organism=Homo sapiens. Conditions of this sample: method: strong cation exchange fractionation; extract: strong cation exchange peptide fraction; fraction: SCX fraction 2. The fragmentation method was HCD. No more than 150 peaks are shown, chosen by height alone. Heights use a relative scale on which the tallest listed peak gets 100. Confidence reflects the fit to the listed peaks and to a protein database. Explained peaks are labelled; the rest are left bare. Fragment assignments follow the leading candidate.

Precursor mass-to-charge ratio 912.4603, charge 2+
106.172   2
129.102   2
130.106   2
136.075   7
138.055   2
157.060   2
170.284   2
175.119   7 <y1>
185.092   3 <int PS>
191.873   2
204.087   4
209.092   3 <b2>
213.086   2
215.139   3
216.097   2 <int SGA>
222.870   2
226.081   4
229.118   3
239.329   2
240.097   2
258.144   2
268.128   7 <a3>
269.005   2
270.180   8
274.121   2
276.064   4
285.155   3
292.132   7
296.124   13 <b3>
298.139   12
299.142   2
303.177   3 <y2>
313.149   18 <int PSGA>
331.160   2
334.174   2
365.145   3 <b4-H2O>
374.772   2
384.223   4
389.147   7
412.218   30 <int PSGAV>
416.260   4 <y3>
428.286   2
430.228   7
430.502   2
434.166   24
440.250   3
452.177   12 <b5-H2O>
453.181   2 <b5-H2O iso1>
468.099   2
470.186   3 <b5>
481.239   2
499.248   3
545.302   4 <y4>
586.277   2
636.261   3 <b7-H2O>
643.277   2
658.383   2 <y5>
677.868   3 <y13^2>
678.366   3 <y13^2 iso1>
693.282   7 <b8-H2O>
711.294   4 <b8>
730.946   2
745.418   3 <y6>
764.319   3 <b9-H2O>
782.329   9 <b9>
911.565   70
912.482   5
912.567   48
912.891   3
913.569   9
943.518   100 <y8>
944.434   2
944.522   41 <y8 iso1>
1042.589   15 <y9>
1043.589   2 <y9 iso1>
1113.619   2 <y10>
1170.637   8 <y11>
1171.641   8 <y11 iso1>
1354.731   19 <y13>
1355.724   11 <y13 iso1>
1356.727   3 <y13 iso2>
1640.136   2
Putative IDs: {"[Gln->pyro-Glu]-QPSSSPSGAVPTSLELQR": 0.99}
Modifications: cyclisation to pyroglutamate on the N-terminus
Molecular formula: C77H126N22O29
Error: -0.0 ppm
Protein match: Tectonic-3 (TCTN3, Q6NUS6)
Taxon: Homo sapiens
Residues the ladder does not order: Q1-P2, P6-S7, P11-T12